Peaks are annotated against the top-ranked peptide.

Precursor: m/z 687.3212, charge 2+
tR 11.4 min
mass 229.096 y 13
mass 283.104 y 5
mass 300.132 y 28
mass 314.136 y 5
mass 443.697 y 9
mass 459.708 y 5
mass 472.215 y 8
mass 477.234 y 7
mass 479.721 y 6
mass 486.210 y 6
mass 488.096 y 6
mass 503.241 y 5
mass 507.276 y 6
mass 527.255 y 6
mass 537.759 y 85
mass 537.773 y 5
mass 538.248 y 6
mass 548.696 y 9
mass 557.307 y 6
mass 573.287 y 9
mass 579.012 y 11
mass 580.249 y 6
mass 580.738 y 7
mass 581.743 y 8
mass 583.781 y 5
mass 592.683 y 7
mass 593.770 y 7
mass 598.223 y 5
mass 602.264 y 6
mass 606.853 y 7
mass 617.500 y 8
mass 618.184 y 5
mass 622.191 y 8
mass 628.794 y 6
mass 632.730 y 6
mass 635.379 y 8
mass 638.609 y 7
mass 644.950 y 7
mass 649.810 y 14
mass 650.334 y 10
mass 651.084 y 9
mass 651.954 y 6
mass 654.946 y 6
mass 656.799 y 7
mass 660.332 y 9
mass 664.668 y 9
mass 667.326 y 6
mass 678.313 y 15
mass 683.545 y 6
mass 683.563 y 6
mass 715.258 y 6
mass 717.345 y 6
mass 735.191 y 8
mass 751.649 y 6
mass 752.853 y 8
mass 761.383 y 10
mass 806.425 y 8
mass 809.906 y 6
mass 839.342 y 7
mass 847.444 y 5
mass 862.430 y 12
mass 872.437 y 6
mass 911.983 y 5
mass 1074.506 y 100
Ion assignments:
mz,ion
229.096,b3
283.104,b4-NH3
300.132,b4
314.136,int. PDT
472.215,int. ARDE
537.759,y10++
573.287,y11++
649.810,b13++
660.332,y6
678.313,precursor-H2O++
761.383,y7
862.430,y8
1074.506,y10
Putative peptide: NGGAPDTTARDELG
Match confidence: 90%
PTMs: none
Error: +4.3 ppm
Matched intensity: 48%
Bond coverage: 6 of 13
Protein match: Carbamoyl-phosphate synthase [ammonia], mitochondrial (Cps1, Q8C196)
Residues: 103-116
Species: Mus musculus
Neutral mass: 1372.628 Da

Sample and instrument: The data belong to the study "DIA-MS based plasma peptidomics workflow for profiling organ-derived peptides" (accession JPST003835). The analysed material came from Mus musculus. Sample details: material: liver; extract: endogenous peptide extract. The peptides were analyzed without enzymatic digestion. Run on timsTOF HT.